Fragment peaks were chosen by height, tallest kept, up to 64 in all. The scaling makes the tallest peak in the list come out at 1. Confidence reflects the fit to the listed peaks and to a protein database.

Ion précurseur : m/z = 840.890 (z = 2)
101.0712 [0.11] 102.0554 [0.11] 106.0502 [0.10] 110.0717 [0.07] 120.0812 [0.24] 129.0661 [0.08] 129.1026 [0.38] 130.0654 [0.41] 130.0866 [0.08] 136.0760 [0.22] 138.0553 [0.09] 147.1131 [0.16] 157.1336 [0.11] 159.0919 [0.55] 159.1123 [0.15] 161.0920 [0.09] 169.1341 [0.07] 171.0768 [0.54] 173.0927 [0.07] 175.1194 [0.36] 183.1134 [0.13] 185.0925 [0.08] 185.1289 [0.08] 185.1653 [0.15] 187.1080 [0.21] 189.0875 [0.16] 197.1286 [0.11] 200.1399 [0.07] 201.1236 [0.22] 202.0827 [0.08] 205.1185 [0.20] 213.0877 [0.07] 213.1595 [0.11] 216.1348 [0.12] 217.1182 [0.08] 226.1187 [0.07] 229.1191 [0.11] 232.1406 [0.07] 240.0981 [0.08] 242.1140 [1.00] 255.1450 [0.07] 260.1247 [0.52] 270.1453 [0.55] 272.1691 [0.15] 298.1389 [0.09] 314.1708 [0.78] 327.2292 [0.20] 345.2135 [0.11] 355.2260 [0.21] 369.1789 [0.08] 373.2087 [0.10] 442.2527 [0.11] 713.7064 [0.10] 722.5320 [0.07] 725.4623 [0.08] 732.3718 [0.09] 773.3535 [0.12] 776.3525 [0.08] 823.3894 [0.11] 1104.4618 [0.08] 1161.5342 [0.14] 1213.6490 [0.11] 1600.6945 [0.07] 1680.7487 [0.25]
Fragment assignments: 102.0554 is immonium E, 106.0502 is y1, 159.0919 is immonium W, 161.0920 is a2, 171.0768 is b2-H2O, 187.1080 is y2-H2O, 189.0875 is b2, 205.1185 is y2, 242.1140 is b3-H2O, 260.1247 is b3, 345.2135 is a4, 373.2087 is b4, 1161.5342 is b11
Leading candidate: TSALSDETKNNWEVS [80%]; alternatively another sequence or form [20%]
Precursor neutral mass: 1679.765 Da

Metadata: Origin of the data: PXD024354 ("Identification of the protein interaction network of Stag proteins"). Sample organism: Homo sapiens. The study maps chromatin-bound STAG1 (SA1) interaction partners in HCT116 cells with and without acute auxin-induced RAD21 (cohesin) degradation. SA1 immunoprecipitations from untreated, auxin-treated, control siRNA and SA1 siRNA cells, plus IgG mock pulldowns, were compared by label-free quantification in three biological replicates. Sample details: strain: HCT116 RAD21-mAID-mClover OsTIR1; material: chromatin-bound protein immunoprecipitate. Enzyme: trypsin. Which instrument? Q Exactive. These are deconvoluted peaks, so an ion of higher charge, the precursor included, can appear at its 1+ m/z.